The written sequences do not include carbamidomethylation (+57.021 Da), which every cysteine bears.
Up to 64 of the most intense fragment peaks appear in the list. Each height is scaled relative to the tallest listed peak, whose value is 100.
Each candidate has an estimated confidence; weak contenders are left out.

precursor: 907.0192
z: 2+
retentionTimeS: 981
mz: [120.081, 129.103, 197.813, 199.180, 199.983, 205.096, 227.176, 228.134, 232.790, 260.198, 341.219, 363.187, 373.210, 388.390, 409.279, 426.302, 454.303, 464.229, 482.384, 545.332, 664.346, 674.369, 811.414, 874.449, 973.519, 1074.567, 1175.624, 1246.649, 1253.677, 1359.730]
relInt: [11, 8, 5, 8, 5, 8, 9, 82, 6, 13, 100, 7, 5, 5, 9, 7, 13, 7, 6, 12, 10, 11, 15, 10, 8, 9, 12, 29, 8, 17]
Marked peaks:
- y2 +IK, 260.198
- y5 +GLD, 545.332
- y6 +E, 674.369
- y8 +AE, 874.449
- y9 +V, 973.519
- y10 +T, 1074.567
- y11 +T, 1175.624
- y12 +A, 1246.649
- y13 +I, 1359.730
- b2 +IN, 228.134
- b3 +L, 341.219
- b4 +L, 454.303
- y1-H2O, 129.103
- int(LL-CO), 199.180
- int(LL), 227.176
- int(ATTV), 373.210
Candidate peptides:
#1 INLLIATTVAEEGLDIK - 99%
Molecular formula: C81H141N19O27 | Precursor mass error: -0.3 ppm | Bonds covered: 11 of 16 | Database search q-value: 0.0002 | Neutral mass: 1812.024 Da

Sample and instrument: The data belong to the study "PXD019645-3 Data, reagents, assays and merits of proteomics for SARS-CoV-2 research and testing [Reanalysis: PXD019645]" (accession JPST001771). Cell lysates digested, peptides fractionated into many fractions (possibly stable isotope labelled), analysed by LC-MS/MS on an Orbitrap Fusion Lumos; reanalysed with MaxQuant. Sample conditions: material: cells. Cleaved with trypsin. Instrument of acquisition: Orbitrap Fusion Lumos.